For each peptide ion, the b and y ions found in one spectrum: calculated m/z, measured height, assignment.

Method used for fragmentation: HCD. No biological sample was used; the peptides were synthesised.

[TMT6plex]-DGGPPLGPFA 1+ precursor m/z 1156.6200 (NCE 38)
237.123 = 7 (y2+)
334.176 = 12 (y3+)
345.197 = 100 (b1+)
391.198 = 9 (y4+)
402.219 = 31 (b2+)
459.240 = 96 (b3+)
504.282 = 1 (y5+)
556.293 = 86 (b4+)
601.334 = 9 (y6+)
653.346 = 17 (b5+)
698.387 = 21 (y7+)
766.430 = 17 (b6+)
823.451 = 12 (b7+)

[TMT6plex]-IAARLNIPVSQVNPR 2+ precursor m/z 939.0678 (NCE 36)
175.119 = 34 (y1+)
272.172 = 85 (y2+)
343.254 = 55 (b1+)
386.215 = 16 (y3+)
414.291 = 35 (b2+)
485.328 = 16 (b3+)
491.324 = 5 (b7++)
539.850 = 8 (b8++)
589.385 = 15 (b9++)
613.342 = 6 (y5+)
632.901 = 17 (b10++)
641.430 = 39 (b4+)
696.930 = 85 (b11++)
700.374 = 10 (y6+)
746.464 = 54 (b12++)
767.944 = 15 (y14++)
803.486 = 100 (b13++)
852.012 = 19 (b14++)
868.557 = 18 (b6+)
896.495 = 70 (y8+)
981.641 = 25 (b7+)
1009.579 = 16 (y9+)
1123.622 = 21 (y10+)
1177.762 = 10 (b9+)
1236.706 = 29 (y11+)
1264.794 = 10 (b10+)
1392.852 = 12 (b11+)
1605.964 = 10 (b13+)

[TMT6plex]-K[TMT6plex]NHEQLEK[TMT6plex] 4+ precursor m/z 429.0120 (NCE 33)
280.181 = 13 (b3+++)
323.196 = 39 (b4+++)
351.239 = 30 (b2++)
365.882 = 58 (b5+++)
376.276 = 92 (y1+)
403.577 = 5 (b6+++)
419.769 = 91 (b3++)
484.290 = 98 (b4++)
505.318 = 100 (y2+)
548.319 = 61 (b5++)
604.861 = 10 (b6++)
618.402 = 44 (y3+)
746.461 = 10 (y4+)

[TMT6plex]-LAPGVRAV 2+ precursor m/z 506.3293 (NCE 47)
118.086 = 12 (y1+)
189.123 = 11 (y2+)
299.687 = 2 (y6++)
343.254 = 86 (b1+)
345.224 = 9 (y3+)
412.271 = 8 (b6++)
414.291 = 100 (b2+)
444.293 = 3 (y4+)
501.314 = 4 (y5+)
511.344 = 4 (b3+)
568.366 = 63 (b4+)
598.367 = 18 (y6+)
667.434 = 9 (b5+)
669.404 = 13 (y7+)

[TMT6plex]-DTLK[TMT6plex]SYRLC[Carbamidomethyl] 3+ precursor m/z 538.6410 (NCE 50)
179.048 = 100 (y1+)
292.133 = 27 (y2+)
345.197 = 83 (b1+)
446.245 = 63 (b2+)
448.234 = 8 (y3+)
458.797 = 55 (b4++)
502.313 = 28 (b5++)
559.329 = 28 (b3+)
583.845 = 6 (b6++)
584.839 = 7 (y7++)
611.297 = 8 (y4+)
635.363 = 6 (y8++)
698.329 = 11 (y5+)

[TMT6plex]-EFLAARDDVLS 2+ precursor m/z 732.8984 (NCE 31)
219.134 = 6 (y2+)
359.213 = 18 (b1+)
459.274 = 7 (b6++)
506.281 = 7 (b2+)
516.787 = 21 (b7++)
574.301 = 100 (b8++)
619.365 = 8 (b3+)
623.835 = 30 (b9++)
680.377 = 49 (b10++)
690.402 = 8 (b4+)
761.440 = 4 (b5+)
775.394 = 2 (y7+)
846.432 = 4 (y8+)
959.516 = 3 (y9+)
1106.584 = 6 (y10+)
1147.594 = 1 (b8+)
1246.663 = 1 (b9+)

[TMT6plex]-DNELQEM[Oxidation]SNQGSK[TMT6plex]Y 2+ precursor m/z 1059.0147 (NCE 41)
345.197 = 87 (b1+)
459.240 = 41 (b2+)
539.339 = 28 (y2+)
588.283 = 100 (b3+)
626.371 = 16 (y3+)
683.393 = 30 (y4+)
701.367 = 41 (b4+)
811.451 = 11 (y5+)
829.425 = 37 (b5+)
925.494 = 14 (y6+)
958.468 = 23 (b6+)
1012.526 = 12 (y7+)

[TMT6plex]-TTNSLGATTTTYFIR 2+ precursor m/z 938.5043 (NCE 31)
175.119 = 100 (y1+)
288.203 = 15 (y2+)
331.218 = 84 (b1+)
432.266 = 40 (b2+)
435.271 = 15 (y3+)
546.308 = 49 (b3+)
598.335 = 15 (y4+)
622.338 = 15 (y11++)
633.341 = 64 (b4+)
699.382 = 11 (y5+)
746.425 = 55 (b5+)
800.430 = 11 (y6+)
803.446 = 29 (b6+)
874.483 = 38 (b7+)
901.478 = 16 (y7+)
975.531 = 22 (b8+)
1002.525 = 22 (y8+)
1073.563 = 13 (y9+)
1076.578 = 11 (b9+)
1130.584 = 58 (y10+)
1177.626 = 7 (b10+)
1243.668 = 20 (y11+)
1278.674 = 9 (b11+)
1330.700 = 15 (y12+)
1441.737 = 5 (b12+)
1444.743 = 11 (y13+)
1545.791 = 13 (y14+)
1588.806 = 4 (b13+)
1701.890 = 2 (b14+)

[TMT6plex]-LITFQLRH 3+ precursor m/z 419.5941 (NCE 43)
156.077 = 33 (y1+)
312.178 = 5 (y2+)
343.254 = 100 (b1+)
425.262 = 10 (y3+)
456.338 = 51 (b2+)
553.320 = 12 (y4+)
557.386 = 20 (b3+)
700.389 = 3 (y5+)
704.454 = 1 (b4+)
801.437 = 1 (y6+)

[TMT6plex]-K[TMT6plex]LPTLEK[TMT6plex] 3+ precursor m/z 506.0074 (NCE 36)
294.218 = 72 (b1++)
350.760 = 85 (b2++)
376.276 = 42 (y1+)
399.286 = 6 (b3++)
408.755 = 11 (y5++)
449.810 = 36 (b4++)
465.297 = 2 (y6++)
505.318 = 62 (y2+)
570.873 = 25 (b6++)
587.428 = 26 (b1+)
618.402 = 34 (y3+)
700.512 = 16 (b2+)
719.450 = 25 (y4+)
816.503 = 100 (y5+)
898.613 = 4 (b4+)
929.587 = 21 (y6+)
1011.697 = 4 (b5+)
1140.739 = 5 (b6+)

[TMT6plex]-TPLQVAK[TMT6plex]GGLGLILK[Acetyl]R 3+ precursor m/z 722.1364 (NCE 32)
175.119 = 22 (y1+)
331.218 = 66 (b1+)
345.224 = 3 (y2+)
541.355 = 3 (b3+)
571.393 = 3 (y4+)
598.892 = 24 (b7++)
627.403 = 4 (b8++)
655.913 = 9 (b9++)
663.445 = 10 (y10++)
669.413 = 8 (b4+)
698.964 = 16 (y11++)
712.456 = 12 (b10++)
740.966 = 12 (b11++)
741.498 = 14 (y6+)
748.498 = 14 (y12++)
768.482 = 5 (b5+)
797.508 = 12 (b12++)
812.527 = 9 (y13++)
839.519 = 5 (b6+)
854.050 = 27 (b13++)
910.592 = 18 (b14++)
911.604 = 5 (y8+)
917.596 = 100 (y15++)
968.625 = 26 (y9+)
995.645 = 16 (b15++)
1325.883 = 3 (y10+)